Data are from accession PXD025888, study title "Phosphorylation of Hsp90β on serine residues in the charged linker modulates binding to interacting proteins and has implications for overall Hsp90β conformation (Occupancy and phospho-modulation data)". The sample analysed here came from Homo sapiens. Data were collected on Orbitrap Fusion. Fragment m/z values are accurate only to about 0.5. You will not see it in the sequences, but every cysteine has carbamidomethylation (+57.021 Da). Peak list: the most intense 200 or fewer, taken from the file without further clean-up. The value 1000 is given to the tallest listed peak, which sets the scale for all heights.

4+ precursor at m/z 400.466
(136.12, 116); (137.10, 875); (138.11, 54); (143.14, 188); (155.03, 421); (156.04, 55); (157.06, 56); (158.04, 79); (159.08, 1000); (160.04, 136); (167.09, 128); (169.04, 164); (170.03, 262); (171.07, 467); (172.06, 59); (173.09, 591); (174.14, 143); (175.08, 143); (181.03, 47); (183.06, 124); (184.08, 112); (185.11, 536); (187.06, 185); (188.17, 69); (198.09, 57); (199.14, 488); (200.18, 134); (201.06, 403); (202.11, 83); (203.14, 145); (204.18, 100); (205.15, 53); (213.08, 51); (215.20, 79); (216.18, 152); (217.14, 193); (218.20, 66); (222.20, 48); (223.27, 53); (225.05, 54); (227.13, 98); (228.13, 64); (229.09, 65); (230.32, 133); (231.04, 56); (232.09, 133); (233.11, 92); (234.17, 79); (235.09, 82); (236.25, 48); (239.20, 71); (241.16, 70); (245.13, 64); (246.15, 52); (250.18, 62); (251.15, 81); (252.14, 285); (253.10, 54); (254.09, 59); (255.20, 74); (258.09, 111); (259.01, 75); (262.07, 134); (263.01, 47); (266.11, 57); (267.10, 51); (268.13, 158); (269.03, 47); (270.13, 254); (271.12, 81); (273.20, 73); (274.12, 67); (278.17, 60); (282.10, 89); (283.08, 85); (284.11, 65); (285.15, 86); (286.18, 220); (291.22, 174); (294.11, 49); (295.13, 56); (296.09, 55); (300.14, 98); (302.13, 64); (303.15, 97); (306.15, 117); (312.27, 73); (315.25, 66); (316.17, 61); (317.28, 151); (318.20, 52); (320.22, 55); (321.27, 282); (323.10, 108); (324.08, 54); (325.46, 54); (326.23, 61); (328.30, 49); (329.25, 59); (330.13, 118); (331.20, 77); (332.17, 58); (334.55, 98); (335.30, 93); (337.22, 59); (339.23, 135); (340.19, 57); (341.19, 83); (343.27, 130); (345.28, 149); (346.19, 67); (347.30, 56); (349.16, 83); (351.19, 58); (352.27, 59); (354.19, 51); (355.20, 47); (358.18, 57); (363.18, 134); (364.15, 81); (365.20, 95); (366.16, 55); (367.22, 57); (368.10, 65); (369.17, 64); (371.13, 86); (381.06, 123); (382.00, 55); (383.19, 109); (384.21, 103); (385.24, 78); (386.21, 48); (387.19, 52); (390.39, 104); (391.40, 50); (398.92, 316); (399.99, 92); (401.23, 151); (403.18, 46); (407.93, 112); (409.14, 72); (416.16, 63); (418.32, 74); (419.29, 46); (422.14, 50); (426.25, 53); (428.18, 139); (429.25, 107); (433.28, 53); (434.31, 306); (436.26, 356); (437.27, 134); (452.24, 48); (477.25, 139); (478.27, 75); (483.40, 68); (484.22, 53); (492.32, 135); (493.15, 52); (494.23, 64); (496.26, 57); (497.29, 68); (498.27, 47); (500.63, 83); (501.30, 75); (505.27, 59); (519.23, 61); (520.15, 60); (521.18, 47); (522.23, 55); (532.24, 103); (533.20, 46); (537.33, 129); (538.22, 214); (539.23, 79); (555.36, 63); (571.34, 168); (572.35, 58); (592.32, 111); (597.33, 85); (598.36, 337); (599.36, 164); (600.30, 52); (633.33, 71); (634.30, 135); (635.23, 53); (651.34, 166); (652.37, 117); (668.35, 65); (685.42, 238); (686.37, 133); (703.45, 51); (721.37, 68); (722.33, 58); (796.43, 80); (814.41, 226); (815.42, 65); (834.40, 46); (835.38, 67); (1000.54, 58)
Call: VVAEEAWENHLK(+8.01)R(+10.01) (confidence 99%)
Modified residues: a heavy SILAC label on K12 and a heavy SILAC label on R13
Formula: C58[13C]12H109N15[15N]6O21
Matched intensity: 21%
Bonds covered: 9 of 12
From protein: Ubiquitin carboxyl-terminal hydrolase 15 (USP15, Q9Y4E8)
Organism: Homo sapiens
Annotation:
ion	m/z
immonium W	159.08
y1-H2O	167.09
a2	171.07
y1	185.11
b2	199.14
b3-H2O	252.14
b3	270.13
b6^2	300.14
y2	321.27
y6^2	407.93
y3	434.31
y4	571.34
y4 M+1	572.35
y5	685.42
y5 M+1	686.37
y6	814.41
y6 M+1	815.42
y7	1000.54